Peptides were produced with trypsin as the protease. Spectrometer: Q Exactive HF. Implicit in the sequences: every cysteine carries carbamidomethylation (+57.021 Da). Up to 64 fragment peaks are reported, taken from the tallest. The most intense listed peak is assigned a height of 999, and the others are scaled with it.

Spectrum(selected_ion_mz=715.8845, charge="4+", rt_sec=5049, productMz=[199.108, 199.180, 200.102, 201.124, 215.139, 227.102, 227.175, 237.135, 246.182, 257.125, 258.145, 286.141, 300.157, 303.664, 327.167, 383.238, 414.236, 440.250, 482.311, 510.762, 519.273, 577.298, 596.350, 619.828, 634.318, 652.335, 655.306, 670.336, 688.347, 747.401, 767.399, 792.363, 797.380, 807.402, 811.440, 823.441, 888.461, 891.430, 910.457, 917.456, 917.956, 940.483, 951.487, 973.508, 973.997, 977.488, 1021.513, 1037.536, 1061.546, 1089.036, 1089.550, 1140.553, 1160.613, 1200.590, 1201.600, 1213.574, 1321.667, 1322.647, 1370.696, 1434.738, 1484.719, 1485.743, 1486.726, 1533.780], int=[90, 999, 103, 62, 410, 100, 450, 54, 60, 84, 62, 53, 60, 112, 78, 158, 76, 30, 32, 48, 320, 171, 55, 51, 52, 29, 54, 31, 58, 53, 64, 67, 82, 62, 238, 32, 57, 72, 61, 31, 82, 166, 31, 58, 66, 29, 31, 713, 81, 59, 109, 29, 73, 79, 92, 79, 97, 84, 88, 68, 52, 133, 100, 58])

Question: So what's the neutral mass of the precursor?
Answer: 2859.509 Da, where the mass equals 4 times (m/z − 1.00728).

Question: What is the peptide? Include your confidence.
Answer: LILGSSLTELGYKDGLYPESQNVHVK
Confidence: 99%

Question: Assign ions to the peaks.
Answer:
  199.108 internal PE-CO
  199.180 a2
  201.124 internal SL
  215.139 internal LT
  227.102 internal PE
  227.175 b2
  237.135 internal VH
  246.182 y2
  258.145 internal LGS
  286.141 internal DGL
  300.157 internal ELG
  383.238 y3
  414.236 internal KDGL
  482.311 y4
  510.762 y9-NH3^2
  519.273 y9^2
  596.350 y5
  655.306 internal PESQNV
  807.402 y14^2
  811.440 y7
  917.456 y16^2
  940.483 y8
  973.997 y17^2
  1037.536 y9
  1089.036 y19^2
  1200.590 y10
  1201.600 y10 isotope
  1370.696 y12
  1485.743 y13

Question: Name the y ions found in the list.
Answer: y2, y3, y4, y5, y7, y8, y9, y10, y12, y13, y14, y16, y17 and y19.

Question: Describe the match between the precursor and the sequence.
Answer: Against the calculated m/z of 715.8827, the error is +2.5 ppm.

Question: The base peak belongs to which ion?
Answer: m/z 199.180 is assigned as a2, that is, the first 2 residues (LI), charge 1+, minus CO.